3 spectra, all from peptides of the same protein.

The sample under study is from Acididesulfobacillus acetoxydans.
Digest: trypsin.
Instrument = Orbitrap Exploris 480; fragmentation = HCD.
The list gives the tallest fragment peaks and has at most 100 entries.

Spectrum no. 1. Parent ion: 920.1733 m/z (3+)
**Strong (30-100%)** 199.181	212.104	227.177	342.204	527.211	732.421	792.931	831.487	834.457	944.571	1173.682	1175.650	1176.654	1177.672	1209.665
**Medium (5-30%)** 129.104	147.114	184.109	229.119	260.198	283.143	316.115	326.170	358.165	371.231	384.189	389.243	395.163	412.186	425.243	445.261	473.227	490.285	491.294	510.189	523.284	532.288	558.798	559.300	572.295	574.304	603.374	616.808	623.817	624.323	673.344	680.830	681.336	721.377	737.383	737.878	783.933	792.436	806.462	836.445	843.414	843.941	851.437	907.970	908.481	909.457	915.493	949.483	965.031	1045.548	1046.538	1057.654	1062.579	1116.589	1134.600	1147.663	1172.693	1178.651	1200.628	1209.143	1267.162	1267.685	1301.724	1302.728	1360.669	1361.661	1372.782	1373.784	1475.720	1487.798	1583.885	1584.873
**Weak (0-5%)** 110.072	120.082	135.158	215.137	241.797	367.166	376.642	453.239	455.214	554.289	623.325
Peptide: LLDPPLHEFLPNAEDLIVEITELK
Confidence: firm, 99%
Ion assignments:
- 147.114: y1
- 260.198: y2
- 389.243: y3
- 490.285: y4
- 603.374: y5
- 732.421: y6
- 831.487: y7
- 944.571: y8
- 1057.654: y9
- 1172.693: y10
- 1301.724: y11
- 1372.782: y12
- 1583.885: y14
- 792.436: y14++
- 1209.143: y21++
- 227.177: b2
- 342.204: b3
- 915.493: b8
- 1062.579: b9
- 1175.650: b10
- 851.437: b15++
- 907.970: b16++
- 129.104: y1-H2O
- 371.231: y3-H2O
- 783.933: y14-NH3++
- 1200.628: y21-NH3++
- 199.181: a2
- 1147.663: a10
- 184.109: PN-CO internal
- 212.104: PN internal
- 229.119: LD internal
- 283.143: PNA internal
- 316.115: AED internal
- 326.170: LDP internal
- 358.165: EDL internal
- 412.186: PNAE internal
- 445.261: PPLH internal
- 473.227: EITE internal
- 527.211: PNAED internal
- 574.304: PPLHE internal
- 110.072: imm. H
- 120.082: imm. F
- 792.931: y14++ iso1
- 1176.654: b10 iso1
- 1373.784: y12 iso1

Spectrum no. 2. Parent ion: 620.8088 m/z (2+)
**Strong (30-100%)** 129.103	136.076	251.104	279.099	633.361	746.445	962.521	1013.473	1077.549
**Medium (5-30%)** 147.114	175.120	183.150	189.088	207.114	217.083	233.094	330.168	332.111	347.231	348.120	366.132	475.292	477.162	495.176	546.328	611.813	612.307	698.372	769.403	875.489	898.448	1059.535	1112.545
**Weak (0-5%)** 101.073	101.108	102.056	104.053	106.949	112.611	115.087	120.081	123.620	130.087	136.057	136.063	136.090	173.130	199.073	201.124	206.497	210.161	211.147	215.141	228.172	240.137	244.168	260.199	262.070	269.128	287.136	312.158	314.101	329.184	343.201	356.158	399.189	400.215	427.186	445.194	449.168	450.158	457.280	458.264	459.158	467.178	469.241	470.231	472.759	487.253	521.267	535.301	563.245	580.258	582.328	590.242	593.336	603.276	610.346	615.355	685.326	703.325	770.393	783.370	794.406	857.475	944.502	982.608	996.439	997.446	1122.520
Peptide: YDSELSAQSLK
Confidence: firm, 99%
Ion assignments:
- 147.114: y1
- 260.199: y2
- 347.231: y3
- 475.292: y4
- 546.328: y5
- 633.361: y6
- 746.445: y7
- 875.489: y8
- 962.521: y9
- 1077.549: y10
- 279.099: b2
- 366.132: b3
- 495.176: b4
- 129.103: y1-H2O
- 130.087: y1-NH3
- 457.280: y4-H2O
- 458.264: y4-NH3
- 615.355: y6-H2O
- 857.475: y8-H2O
- 944.502: y9-H2O
- 472.759: y9-H2O++
- 1059.535: y10-H2O
- 348.120: b3-H2O
- 477.162: b4-H2O
- 251.104: a2
- 467.178: a4
- 173.130: LS-CO internal
- 189.088: SE-CO internal
- 199.073: SE-H2O internal
- 201.124: LS internal
- 217.083: SE internal
- 269.128: SAQ-H2O internal
- 287.136: SAQ internal
- 312.158: SEL-H2O internal
- 314.101: DSE-H2O internal
- 329.184: QSL internal
- 330.168: SEL internal
- 332.111: DSE internal
- 445.194: DSEL internal
- 101.073: imm. Q
- 101.108: imm. K
- 102.056: imm. E
- 136.076: imm. Y
Likely also present: KVDEAYNFVR (2+), giving y1 175.120, b2 228.172, b3 343.201, y4 535.301, y6 769.403, y7 898.448, y8 1013.473, y9 1112.545

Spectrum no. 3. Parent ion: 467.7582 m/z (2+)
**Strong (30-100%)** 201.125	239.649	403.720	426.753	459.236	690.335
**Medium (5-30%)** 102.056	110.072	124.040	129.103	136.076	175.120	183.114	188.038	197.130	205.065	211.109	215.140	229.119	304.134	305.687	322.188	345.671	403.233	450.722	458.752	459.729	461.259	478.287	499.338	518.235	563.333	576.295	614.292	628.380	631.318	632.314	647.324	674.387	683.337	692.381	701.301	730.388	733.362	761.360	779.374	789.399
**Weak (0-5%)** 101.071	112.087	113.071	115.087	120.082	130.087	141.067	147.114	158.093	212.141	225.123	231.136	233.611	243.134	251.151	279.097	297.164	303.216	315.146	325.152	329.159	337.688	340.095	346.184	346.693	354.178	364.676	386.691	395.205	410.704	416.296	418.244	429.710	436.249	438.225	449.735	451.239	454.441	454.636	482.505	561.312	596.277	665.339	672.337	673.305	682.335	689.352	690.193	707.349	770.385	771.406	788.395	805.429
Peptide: ELEM[Oxidation]LRK
Confidence: firm, 98%
Ion assignments:
- 147.114: y1
- 303.216: y2
- 416.296: y3
- 563.333: y4
- 692.381: y5
- 346.693: y5++
- 403.233: y6++
- 243.134: b2
- 788.395: b6
- 129.103: y1-H2O
- 130.087: y1-NH3
- 499.338: y4-CH4SO
- 628.380: y5-CH4SO
- 337.688: y5-H2O++
- 225.123: b2-H2O
- 614.292: b5-H2O
- 770.385: b6-H2O
- 102.056: a1
- 215.140: a2
- 458.752: precursor-H2O++
- 459.236: precursor-NH3++
- 112.087: imm. R-NH3

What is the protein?
Pyruvate, phosphate dikinase (DEACI_1288, A0A8S0X7P4).

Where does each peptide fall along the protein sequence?
YDSELSAQSLK (166-176), LLDPPLHEFLPNAEDLIVEITELK (614-637), ELEMLRK (716-722).

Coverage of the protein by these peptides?
Coverage by residue: 42 of 880 (5%).